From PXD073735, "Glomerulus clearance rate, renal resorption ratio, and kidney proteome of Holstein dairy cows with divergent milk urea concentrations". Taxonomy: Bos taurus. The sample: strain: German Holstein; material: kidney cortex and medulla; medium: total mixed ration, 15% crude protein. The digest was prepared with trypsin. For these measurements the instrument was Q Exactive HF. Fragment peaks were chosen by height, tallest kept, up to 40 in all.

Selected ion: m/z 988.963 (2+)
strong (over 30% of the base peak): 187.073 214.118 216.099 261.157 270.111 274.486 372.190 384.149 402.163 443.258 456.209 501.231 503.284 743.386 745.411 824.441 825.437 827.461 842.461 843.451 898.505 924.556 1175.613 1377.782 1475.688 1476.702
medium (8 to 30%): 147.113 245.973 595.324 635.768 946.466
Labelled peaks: nothing assigned
Suggested sequence: not identified